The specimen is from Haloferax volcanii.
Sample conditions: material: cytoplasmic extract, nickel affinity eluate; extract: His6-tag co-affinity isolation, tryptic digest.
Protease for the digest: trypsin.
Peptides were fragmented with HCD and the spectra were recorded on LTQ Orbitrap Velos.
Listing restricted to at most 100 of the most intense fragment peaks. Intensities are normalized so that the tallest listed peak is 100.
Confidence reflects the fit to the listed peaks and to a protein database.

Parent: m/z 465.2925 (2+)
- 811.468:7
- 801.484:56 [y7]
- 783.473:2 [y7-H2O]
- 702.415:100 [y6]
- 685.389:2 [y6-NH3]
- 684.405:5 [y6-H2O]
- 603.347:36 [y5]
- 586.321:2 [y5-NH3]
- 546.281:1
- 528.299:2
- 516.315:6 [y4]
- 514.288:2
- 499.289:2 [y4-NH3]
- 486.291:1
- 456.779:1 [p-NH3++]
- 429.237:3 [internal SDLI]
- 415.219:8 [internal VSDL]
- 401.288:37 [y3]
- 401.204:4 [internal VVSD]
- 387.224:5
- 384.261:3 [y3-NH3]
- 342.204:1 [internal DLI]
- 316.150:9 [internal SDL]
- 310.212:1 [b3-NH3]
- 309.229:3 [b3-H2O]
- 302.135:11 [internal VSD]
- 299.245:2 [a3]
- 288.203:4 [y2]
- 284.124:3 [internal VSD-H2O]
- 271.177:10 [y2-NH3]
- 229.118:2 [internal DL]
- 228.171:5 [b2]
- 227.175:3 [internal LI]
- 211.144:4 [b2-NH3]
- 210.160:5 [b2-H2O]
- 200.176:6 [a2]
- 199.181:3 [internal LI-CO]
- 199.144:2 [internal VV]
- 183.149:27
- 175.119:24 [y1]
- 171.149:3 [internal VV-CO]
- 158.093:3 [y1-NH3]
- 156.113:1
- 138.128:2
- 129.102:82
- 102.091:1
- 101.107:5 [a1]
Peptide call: KVVSDLIR 0.99
Formula: C41H76N12O12; Monoisotopic mass: 928.5706 Da; Mass error: -0.1 ppm; Backbone bonds with an ion: 7 of 7; Precursor neutral mass: 928.570 Da; Order taken from the database: none